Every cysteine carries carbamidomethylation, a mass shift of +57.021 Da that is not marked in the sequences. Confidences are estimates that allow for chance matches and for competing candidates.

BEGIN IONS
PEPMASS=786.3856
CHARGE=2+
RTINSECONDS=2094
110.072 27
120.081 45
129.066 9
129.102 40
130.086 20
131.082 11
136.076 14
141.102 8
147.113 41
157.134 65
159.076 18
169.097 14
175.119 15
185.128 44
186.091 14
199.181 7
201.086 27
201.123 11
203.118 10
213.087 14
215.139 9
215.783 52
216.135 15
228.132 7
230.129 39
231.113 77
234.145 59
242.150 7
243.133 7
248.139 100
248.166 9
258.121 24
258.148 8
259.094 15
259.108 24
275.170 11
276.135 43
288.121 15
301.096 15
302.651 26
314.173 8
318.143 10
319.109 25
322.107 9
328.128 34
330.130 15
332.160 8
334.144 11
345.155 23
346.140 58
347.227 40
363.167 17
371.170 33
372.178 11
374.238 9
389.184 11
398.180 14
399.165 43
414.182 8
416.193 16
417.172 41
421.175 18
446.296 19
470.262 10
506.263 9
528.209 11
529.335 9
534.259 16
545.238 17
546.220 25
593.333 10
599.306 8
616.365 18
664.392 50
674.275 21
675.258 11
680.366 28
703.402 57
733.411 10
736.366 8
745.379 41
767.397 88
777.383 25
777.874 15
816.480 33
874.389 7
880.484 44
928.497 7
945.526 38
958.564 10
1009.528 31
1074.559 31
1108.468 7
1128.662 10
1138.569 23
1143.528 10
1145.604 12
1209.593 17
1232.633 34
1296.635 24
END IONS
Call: QFSAEEISSM(ox)VLSK (99%)
Mods: oxidation on M10 | Theoretical neutral mass: 1570.7549 Da | Bonds covered: 12 of 13 | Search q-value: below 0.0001 | Organism: Echinococcus multilocularis | Observed mass: 1570.757 Da | Order taken from the database: Q1-F2
Matched peaks:
120.081 F immonium
129.102 y1-H2O
130.086 y1-NH3
131.082 int(SA-CO)
147.113 y1
159.076 int(SA)
201.086 int(AE)
201.123 int(IS)
215.139 int(EI-CO)
216.135 y2-H2O
234.145 y2
243.133 int(EI)
248.139 a2
258.121 b2-H2O
259.094 int(EE)
259.108 b2-NH3
276.135 b2
288.121 int(SAE)
322.107 int(SSM(ox))
330.130 int(AEE)
334.144 int(SM(ox)V)
345.155 b3-H2O
346.140 b3-NH3
347.227 y3
363.167 b3
372.178 int(EEI)
416.193 b4-H2O
417.172 b4-NH3
421.175 int(SSM(ox)V)
446.296 y4
529.335 y5-CH4SO
545.238 b5-H2O
546.220 b5-NH3
593.333 y5
616.365 y6-CH4SO
674.275 b6-H2O
675.258 b6-NH3
680.366 y6
703.402 y7-CH4SO
767.397 y7
777.383 parent-H2O^2+
777.874 parent-NH3^2+
816.480 y8-CH4SO
874.389 b8-H2O
880.484 y8
945.526 y9-CH4SO
1009.528 y9
1108.468 b10-H2O
1138.569 y10
1145.604 y11-CH4SO
1209.593 y11
1232.633 y12-CH4SO
1296.635 y12

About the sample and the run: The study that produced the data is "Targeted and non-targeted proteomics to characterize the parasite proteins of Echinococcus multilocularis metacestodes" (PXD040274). This sample is of Echinococcus multilocularis origin. The sample: material: metacestode vesicle tissue; method: nanoLC C18, Q Exactive, data-dependent label-free. The protease here was trypsin. How were the ions fragmented? By HCD.